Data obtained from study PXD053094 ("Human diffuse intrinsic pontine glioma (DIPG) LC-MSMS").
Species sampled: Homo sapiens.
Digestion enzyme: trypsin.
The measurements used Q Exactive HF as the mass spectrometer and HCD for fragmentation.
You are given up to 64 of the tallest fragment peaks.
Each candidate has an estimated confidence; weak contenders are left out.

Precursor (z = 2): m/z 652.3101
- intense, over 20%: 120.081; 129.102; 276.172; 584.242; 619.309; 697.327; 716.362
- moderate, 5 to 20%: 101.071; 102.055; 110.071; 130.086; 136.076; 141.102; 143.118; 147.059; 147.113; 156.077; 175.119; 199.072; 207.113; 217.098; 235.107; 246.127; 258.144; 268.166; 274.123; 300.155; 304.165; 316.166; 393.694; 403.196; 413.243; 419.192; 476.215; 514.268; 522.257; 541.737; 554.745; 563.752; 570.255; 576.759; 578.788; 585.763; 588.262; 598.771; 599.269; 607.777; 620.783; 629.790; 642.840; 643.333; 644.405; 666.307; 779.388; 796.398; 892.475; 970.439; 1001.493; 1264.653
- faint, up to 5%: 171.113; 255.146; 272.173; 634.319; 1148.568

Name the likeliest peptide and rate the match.
FSVC[+71.0371]VLGDQQH
Match confidence: 0.99

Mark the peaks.
156.077  y(1)
584.242  y(5)
697.327  y(6)
796.398  y(7)
970.439  y(8)
235.107  b(2)
570.255  y(10)-NH3++
217.098  b(2)-H2O
316.166  b(3)-H2O
207.113  a(2)
101.071  imm Q
110.071  imm H
120.081  imm F